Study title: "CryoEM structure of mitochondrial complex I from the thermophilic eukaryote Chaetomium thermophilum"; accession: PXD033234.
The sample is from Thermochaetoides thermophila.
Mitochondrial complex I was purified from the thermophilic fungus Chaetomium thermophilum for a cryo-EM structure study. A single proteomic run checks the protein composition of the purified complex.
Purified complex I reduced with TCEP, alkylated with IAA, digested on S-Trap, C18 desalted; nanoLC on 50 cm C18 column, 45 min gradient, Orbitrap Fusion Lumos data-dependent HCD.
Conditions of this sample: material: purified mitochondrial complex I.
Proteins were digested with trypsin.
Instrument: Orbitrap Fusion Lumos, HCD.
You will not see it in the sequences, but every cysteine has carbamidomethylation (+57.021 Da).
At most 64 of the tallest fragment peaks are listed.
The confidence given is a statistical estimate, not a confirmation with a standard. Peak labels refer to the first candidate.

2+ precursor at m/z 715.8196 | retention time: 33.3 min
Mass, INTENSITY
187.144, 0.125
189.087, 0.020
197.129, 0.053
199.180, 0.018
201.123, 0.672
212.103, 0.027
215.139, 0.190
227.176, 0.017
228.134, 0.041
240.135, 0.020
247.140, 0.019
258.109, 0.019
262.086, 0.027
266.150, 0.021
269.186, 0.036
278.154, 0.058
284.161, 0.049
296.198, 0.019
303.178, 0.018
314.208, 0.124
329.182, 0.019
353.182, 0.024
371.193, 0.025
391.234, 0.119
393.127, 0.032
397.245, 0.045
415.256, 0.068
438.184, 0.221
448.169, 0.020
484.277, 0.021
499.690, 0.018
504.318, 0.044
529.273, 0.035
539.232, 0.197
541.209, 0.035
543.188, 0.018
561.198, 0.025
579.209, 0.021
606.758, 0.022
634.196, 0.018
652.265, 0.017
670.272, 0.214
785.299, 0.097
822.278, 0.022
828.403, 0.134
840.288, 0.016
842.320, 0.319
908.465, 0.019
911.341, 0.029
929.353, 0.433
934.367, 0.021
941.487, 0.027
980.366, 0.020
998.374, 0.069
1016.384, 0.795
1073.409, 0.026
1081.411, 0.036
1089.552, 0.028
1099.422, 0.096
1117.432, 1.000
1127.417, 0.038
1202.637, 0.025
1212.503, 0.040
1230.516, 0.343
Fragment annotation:
187.144	int IT-CO
189.087	int TS
197.129	int IT-H2O
199.180	int II-CO
201.123	b2
215.139	int IT
227.176	int II
262.086	int TC
278.154	y2
296.198	b3-H2O
314.208	b3
393.127	int MTC
397.245	b4-H2O
415.256	b4
438.184	y3
484.277	b5-H2O
499.690	y9-H2O(2+)
539.232	y4
606.758	y11-H2O(2+)
652.265	y5-H2O
670.272	y5
785.299	y6
842.320	y7
911.341	y8-H2O
929.353	y8
998.374	y9-H2O
1016.384	y9
1099.422	y10-H2O
1117.432	y10
1212.503	y11-H2O
1230.516	y11
First choice: SIITSSGDMTCMK
Probability correct: 0.99
Formula: C56H99N15O22S3
Calculated monoisotopic mass: 1429.6251 Da
Intensity explained: 84%
Taxon: Chaetomium thermophilum
Observed mass: 1429.625 Da
Another precursor seems to contribute: ASACPPADDHWDVHTEKLPAMPEGAR [z=4] - y3 303.178, y5 529.273, y8 828.403, y9 941.487